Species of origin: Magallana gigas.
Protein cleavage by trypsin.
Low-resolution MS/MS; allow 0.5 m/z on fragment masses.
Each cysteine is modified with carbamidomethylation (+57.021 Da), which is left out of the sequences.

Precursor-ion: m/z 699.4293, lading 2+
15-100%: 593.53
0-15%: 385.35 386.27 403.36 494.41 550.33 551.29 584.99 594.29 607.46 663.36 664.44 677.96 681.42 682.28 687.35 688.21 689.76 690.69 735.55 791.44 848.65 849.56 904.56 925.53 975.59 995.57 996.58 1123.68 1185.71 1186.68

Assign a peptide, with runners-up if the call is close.
LVPIAIQLFQQK
Probability: 0.99

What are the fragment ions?
550.33: y4; 551.29: y4 isotope; 593.53: y10 2+; 607.46: b6; 663.36: y5; 664.44: y5 isotope; 690.69: prec-H2O 2+; 735.55: b7; 791.44: y6; 848.65: b8; 849.56: b8 isotope; 904.56: y7; 975.59: y8; 995.57: b9; 996.58: b9 isotope; 1123.68: b10; 1185.71: y10; 1186.68: y10 isotope

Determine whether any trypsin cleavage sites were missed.
No missed sites.